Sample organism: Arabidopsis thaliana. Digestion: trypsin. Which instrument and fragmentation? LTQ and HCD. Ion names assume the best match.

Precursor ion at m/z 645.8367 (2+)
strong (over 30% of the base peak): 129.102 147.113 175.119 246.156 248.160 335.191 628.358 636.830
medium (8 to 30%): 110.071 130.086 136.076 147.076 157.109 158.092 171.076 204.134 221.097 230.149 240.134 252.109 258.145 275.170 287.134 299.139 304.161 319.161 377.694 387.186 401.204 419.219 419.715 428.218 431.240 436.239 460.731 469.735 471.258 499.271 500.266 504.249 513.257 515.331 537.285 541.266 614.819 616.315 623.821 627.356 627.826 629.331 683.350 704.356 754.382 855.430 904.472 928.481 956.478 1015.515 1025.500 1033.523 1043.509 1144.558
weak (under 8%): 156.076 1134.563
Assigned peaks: 147.113 (y1+ +K) | 248.160 (y2+ +T) | 335.191 (y3+ +S) | 436.239 (y4+ +T) | 537.285 (y5+ +T) | 1134.563 (y12+) | 541.266 (b5+) | 683.350 (b7+ +AA) | 754.382 (b8+ +A) | 377.694 (b8++) | 855.430 (b9+ +T) | 428.218 (b9++) | 956.478 (b10+ +T) | 1043.509 (b11+ +S) | 1144.558 (b12+ +T) | 129.102 (y1-H2O+) | 130.086 (y1-NH3+) | 230.149 (y2-H2O+) | 469.735 (b10-H2O++) | 1025.500 (b11-H2O+) | 513.257 (b11-H2O++) | 928.481 (a10+) | 1015.515 (a11+) | 636.830 (prec-H2O++)
Match: RPASEAAATTSTK (confident)
Mods: none
Molecular formula: C52H91N17O21
Calculated mass: 1289.6575 Da